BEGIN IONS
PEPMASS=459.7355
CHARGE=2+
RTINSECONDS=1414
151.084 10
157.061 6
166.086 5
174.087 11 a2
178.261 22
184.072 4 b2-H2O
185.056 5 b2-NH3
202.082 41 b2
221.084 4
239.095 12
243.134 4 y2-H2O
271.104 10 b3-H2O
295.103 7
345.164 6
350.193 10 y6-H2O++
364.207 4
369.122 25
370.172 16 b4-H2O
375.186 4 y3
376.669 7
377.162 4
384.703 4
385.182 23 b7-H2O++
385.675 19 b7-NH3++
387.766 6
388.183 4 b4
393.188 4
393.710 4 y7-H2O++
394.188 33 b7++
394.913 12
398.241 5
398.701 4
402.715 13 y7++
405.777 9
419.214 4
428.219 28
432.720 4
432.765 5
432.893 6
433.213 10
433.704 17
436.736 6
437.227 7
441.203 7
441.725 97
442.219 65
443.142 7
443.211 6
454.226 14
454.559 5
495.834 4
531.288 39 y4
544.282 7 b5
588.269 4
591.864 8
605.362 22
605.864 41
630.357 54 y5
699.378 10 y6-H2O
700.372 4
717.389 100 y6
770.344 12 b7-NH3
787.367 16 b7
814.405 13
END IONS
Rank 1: NSSVRNEL
ID confidence: 0.99
Next best: none found
Molecular formula: C36H63N13O15
Calculated monoisotopic mass: 917.4567 Da
Bonds covered: 6 of 7
Protein match: Centromere protein C (CENPC, Q03188)
Observed mass: 917.456 Da
Order not fixed by the main ion series: N6-E7

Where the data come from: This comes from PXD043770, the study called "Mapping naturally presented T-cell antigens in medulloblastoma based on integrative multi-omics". The material is from Homo sapiens. Sample details: material: brain tumor tissue; clinical group: medulloblastoma; extract: HLA class I immunoprecipitation (W6/32). No protease step here; the peptides were measured undigested. Mass spectrometer Orbitrap Fusion Lumos, fragmentation CID.